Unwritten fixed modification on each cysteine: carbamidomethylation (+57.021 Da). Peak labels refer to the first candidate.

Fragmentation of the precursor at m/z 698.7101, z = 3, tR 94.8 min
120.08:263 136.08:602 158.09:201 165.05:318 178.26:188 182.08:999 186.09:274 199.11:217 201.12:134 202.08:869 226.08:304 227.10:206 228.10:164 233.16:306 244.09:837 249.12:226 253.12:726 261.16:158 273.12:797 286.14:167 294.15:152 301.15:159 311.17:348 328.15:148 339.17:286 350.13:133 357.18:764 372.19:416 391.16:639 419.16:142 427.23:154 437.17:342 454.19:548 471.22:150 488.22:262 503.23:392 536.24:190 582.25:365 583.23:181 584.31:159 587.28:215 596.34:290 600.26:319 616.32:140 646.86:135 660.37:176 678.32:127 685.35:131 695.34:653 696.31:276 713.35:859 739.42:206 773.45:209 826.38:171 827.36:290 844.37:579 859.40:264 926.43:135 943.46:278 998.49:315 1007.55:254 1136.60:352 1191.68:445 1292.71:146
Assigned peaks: 739.42 y7; 1191.68 y11; 596.34 y11++; 1292.71 y12 +T; 646.86 y12++; 249.12 a2; 120.08 immonium F
Peptide candidates:
#1 FEPETVVTPELLHDAGLVK (low, 60%)
#2 another sequence or form (low, 40%)
Measured neutral mass: 2093.108 Da
Probably co-isolated: ENIDQLMVSNAY [z=2] - 182.08 y1; 244.09 b2; 253.12 y2; 357.18 b3; 454.19 y4; 600.26 b5; 713.35 b6; 943.46 b8

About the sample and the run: Sample origin: Moorella thermoacetica ATCC 39073. Sample conditions: strain: ATCC 39073. The proteins had been digested by trypsin. Instrument used: Orbitrap Fusion Lumos. Fragmentation used: HCD.